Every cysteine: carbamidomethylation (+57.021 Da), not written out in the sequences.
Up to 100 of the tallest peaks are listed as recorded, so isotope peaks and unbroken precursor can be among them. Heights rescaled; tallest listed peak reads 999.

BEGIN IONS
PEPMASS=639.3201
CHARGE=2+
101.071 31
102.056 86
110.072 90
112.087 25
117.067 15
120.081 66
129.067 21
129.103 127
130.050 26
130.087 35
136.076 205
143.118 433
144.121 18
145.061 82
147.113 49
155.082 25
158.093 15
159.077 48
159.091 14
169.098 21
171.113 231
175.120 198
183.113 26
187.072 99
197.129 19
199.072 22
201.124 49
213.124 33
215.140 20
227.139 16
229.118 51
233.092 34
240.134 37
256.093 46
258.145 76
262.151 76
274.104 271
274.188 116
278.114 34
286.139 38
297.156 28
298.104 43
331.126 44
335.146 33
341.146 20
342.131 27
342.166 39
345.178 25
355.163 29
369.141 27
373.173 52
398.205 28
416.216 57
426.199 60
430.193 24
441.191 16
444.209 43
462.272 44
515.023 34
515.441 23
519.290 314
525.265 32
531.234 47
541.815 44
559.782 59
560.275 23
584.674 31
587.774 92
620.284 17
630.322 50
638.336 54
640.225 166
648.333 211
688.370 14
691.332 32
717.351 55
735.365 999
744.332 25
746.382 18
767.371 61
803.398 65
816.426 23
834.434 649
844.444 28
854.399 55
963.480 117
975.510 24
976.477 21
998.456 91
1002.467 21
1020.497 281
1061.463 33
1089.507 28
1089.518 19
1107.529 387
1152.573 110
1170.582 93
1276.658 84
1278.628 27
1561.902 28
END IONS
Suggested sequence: GLSGEVSEGTVSR
Certainty: 99%
Other possibilities: none close
Mods: none; Calculated mass: 1276.6259 Da; Precursor mass error: -0.2 ppm; Protein's organism: Trypanosoma brucei; Observed mass: 1276.626 Da; Stretches of unproven order: G1-L2, T10-V11
Fragment ions:
y7+: 735.37
y8+: 834.43
a2+: 143.12
y11+: 1107.53
y5+: 519.29
y10+: 1020.50
int. SGE: 274.10
b2+: 171.11
y6+: 648.33
y1+: 175.12
y9+: 963.48
int. GE: 187.07
immonium E: 102.06
int. SG: 145.06
b3+: 258.15
y2+: 262.15
b5-H2O+: 426.20
a5+: 416.22
y7-H2O+: 717.35
int. SGEV: 373.17
int. EV: 229.12
int. LS: 201.12
int. GT: 159.08
int. SGE-H2O: 256.09
y4+: 462.27
b5+: 444.21
int. GEV: 286.14
b3-H2O+: 240.13
b6-H2O+: 525.27
b4-H2O+: 297.16
int. LS-H2O: 183.11
immonium R-NH3: 112.09
int. GTVS: 345.18
y8-H2O+: 816.43
y11-H2O+: 1089.52
a2+ M+1: 144.12
y1-NH3+: 158.09
int. SG-CO: 117.07

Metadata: The biological source of the sample is Trypanosoma brucei. Recorded for this sample: material: cells; time: bloodstream form. Digestion of the proteins employed trypsin. Instrument: Q Exactive. The software merged each recognised isotope cluster into one peak at charge 1.